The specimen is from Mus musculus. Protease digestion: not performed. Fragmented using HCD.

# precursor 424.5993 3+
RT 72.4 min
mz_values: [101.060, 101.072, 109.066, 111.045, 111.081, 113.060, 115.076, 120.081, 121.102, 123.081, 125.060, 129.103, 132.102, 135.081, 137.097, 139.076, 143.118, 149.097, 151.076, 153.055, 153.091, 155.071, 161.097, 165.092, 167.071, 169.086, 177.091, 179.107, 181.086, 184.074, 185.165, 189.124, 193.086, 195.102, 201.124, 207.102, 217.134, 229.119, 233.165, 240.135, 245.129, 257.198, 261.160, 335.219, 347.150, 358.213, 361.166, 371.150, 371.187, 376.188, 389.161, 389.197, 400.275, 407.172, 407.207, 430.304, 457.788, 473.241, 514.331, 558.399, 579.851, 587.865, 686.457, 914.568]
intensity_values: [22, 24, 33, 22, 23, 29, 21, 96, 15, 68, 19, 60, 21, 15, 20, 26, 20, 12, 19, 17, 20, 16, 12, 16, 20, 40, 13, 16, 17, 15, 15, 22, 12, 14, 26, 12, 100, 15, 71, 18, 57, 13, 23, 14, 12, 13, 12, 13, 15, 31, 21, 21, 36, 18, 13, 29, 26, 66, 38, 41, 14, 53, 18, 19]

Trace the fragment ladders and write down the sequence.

At charge 3+, a precursor m/z of 424.5993 gives a neutral mass of 1270.776 Da.

y-ion series, C-terminus onward, starting at 19.018 (water plus a proton):
y1 132.102: +113.084 = L/I
y2 189.124: +57.022 = G
y4 430.304: +241.180 = tentatively K + L/I, order unknown
y5 558.399: +128.095 = K
y6 686.457: +128.058 = Q
y8 914.568: +228.111 = tentatively D + L/I, or E + V, or M + P, order unknown
The whole peptide (MH+) lies 357.22 above the last y ion, matching a gap that this step does not resolve

We read the b series from the N-terminus, starting from a proton (1.007):
b2 245.129: +244.122 = tentatively F + P, or L/I + M, order unknown
b3 358.213: +113.084 = L/I
b4 473.241: +115.028 = D

The complement of y 686.457 lies 113.09 from b 473.241: L/I

Combined: [gap 244.122]LDLQK[gap 241.180]GL. These steps give only the mass of each gap. L stands for leucine or isoleucine, which have the same mass.

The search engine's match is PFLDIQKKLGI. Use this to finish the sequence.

- PF: calculated 244.121, observed 244.122
- KL: calculated 241.179, observed 241.180
The peptide's calculated mass is 1270.765 Da.

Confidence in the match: 99%
Interpreted peaks: 101.072 [imm(Q)], 120.081 [imm(F)], 132.102 [y_1], 189.124 [y_2], 217.134 [a_2], 245.129 [b_2], 335.219 [y_6-NH3²⁺], 358.213 [b_3], 376.188 [internal FLD], 400.275 [y_7²⁺], 430.304 [y_4], 457.788 [y_8²⁺], 473.241 [b_4], 514.331 [y_9²⁺], 558.399 [y_5], 587.865 [y_10²⁺], 686.457 [y_6], 914.568 [y_8]